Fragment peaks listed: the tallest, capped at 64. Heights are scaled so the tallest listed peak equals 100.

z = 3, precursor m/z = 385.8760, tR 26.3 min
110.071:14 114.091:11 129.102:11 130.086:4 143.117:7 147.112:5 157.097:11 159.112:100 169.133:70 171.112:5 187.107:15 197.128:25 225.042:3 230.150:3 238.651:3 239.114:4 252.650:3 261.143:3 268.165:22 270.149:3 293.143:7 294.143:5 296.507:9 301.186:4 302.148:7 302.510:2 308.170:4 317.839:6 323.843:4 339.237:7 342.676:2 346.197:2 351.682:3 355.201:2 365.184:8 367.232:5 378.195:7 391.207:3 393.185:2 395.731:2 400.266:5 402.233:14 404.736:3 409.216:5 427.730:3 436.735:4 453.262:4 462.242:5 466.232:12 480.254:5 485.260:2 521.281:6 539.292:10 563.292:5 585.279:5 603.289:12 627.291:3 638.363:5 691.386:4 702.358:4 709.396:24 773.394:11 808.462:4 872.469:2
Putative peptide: SVPVAVHTAM[+15.9949]K
Probability correct: 0.99
Modifications: oxidation on M10 | Monoisotopic mass: 1154.6118 Da | Organism: Homo sapiens
Assigned peaks:
110.071 immonium H
129.102 y1-H2O
130.086 y1-NH3
143.117 int. VA-CO
147.112 y1
159.112 a2
169.133 int. VP-CO
171.112 int. VA
187.107 b2
197.128 int. VP
230.150 y2-CH4SO
239.114 int. HT
268.165 int. PVA
270.149 y5-CH4SO(2+)
293.143 y5-H2O(2+)
301.186 y3-CH4SO
302.148 y5(2+)
308.170 int. AVH
323.843 y9(3+)
342.676 y6-H2O(2+)
351.682 y6(2+)
365.184 y3
367.232 int. VPVA
378.195 y7-H2O(2+)
402.233 y4-CH4SO
404.736 y8-CH4SO(2+)
409.216 int. AVHT
427.730 y8-H2O(2+)
436.735 y8(2+)
453.262 y9-CH4SO(2+)
466.232 y4
485.260 y9(2+)
539.292 y5-CH4SO
585.279 y5-H2O
603.289 y5
638.363 y6-CH4SO
702.358 y6
709.396 y7-CH4SO
773.394 y7
808.462 y8-CH4SO
872.469 y8

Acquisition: Sample species: Homo sapiens. The method of fragmentation was HCD.